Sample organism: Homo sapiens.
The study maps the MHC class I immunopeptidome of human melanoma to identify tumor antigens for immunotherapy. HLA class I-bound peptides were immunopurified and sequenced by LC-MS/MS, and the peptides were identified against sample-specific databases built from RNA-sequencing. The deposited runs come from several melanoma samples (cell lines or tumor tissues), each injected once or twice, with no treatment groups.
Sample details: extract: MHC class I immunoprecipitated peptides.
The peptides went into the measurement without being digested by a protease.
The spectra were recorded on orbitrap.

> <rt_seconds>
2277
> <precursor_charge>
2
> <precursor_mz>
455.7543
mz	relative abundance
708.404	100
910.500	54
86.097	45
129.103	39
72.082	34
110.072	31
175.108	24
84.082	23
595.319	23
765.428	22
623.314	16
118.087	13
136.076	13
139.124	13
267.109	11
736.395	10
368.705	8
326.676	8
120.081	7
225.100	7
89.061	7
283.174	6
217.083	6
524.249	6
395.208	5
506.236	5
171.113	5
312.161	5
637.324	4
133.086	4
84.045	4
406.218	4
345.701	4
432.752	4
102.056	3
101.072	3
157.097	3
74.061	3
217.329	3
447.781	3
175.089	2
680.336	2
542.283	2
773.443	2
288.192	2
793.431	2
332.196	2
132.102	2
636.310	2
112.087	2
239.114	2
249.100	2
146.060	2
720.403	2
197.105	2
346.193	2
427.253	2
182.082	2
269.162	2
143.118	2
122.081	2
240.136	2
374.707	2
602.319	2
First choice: HEKEVLGV, probability 0.99
Error: +2.3 ppm | Explained intensity: 72% | Backbone bonds with an ion: 7 of 7 | Protein: GRIP1-associated protein 1 (GRIPAP1, Q4V328) | Location: 458-465 | Species: Homo sapiens
Fragment annotation:
72.082  imm. V
84.045  imm. E-H2O
84.082  imm. K-NH3
86.097  imm. L/I
102.056  imm. E
110.072  imm. H
118.087  y1
157.097  y2-H2O
175.108  y2
239.114  a2
249.100  b2-H2O
267.109  b2
288.192  y3
312.161  b5++
368.705  b6++
395.208  b3
506.236  b4-H2O
524.249  b4
595.319  a5
623.314  b5
708.404  a6
736.395  b6
765.428  a7
773.443  y7
793.431  b7
910.500  precursor